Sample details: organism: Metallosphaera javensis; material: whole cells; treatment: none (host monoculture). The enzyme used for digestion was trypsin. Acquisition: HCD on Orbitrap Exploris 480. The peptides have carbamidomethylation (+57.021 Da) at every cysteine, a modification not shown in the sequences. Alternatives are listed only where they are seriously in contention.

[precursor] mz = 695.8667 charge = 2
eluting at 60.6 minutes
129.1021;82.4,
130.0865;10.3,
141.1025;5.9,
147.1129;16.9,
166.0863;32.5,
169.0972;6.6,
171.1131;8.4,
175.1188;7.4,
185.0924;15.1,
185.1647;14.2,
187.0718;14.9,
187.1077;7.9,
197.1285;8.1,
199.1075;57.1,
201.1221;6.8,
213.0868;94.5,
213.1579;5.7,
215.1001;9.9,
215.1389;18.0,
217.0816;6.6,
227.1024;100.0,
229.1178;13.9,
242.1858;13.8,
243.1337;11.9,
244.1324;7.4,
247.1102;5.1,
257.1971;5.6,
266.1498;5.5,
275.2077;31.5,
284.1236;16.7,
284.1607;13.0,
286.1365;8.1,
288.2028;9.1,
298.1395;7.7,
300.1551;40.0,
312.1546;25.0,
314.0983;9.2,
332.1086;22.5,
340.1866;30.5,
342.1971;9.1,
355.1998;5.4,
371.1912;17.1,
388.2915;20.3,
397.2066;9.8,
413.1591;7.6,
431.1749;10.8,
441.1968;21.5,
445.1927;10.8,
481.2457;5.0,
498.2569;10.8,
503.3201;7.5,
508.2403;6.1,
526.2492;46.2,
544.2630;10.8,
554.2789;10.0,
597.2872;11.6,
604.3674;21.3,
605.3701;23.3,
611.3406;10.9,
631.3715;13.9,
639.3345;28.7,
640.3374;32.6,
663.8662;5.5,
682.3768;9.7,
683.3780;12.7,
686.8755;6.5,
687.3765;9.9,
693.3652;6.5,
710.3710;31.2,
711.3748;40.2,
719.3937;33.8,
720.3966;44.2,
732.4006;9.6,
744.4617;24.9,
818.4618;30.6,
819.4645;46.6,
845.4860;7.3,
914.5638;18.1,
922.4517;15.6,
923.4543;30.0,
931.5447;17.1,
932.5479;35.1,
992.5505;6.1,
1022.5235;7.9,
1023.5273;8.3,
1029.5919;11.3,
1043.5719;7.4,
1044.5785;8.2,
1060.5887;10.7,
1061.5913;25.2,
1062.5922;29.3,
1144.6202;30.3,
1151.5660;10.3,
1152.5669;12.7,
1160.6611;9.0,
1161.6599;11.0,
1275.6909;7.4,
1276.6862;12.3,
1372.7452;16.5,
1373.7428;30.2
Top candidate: VM[Oxidation]DDGILTLEIR, fairly confident, 90%
Modifications: oxidation on M2; Elemental formula: C59H103N15O21S; Bonds covered: 7 of 11; Observed mass: 1389.719 Da
Fragment ions:
y1: 175.1188
y2: 288.2028
y5: 631.3715
y6: 744.4617
y8: 914.5638
y9: 1029.5919
y10: 1144.6202
b2: 247.1102
b3-CH4SO: 298.1395
precursor-CH4SO++: 663.8662